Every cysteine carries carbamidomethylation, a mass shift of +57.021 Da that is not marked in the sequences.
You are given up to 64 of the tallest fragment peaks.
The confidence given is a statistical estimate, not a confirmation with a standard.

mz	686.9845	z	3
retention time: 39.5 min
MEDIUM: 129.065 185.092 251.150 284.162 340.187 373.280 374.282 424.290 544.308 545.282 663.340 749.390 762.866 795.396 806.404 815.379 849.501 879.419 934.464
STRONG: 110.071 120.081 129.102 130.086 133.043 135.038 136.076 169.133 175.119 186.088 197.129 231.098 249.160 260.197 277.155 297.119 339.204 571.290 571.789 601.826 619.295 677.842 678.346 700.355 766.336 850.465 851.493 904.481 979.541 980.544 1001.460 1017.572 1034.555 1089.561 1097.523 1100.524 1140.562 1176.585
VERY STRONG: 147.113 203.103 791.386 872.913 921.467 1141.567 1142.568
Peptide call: EGQYGSSLHVWDWTTHR (0.99)
Formula: C92H127N27O28
Calculated mass: 2057.9344 Da
Precursor error: -1.3 ppm
Measured neutral mass: 2057.932 Da
What each peak is: 791.386: y13(2+), 872.913: y14(2+), 297.119: b3-H2O, 136.076: imm Y, 1001.460: y7, 110.071: imm H, 175.119: y1, 700.355: y5, 1100.524: y8, 619.295: y9(2+), 815.379: y6, 762.866: y12(2+)

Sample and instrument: Material from Scophthalmus maximus was analysed. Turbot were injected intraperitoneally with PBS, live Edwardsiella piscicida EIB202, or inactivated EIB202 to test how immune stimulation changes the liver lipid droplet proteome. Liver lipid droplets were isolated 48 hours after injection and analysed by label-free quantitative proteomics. Recorded for this sample: material: liver lipid droplets; time: 48 hours post-injection; treatment: PBS injection (control). Proteins were proteolysed with trypsin. Which instrument and fragmentation? Q Exactive HF and HCD.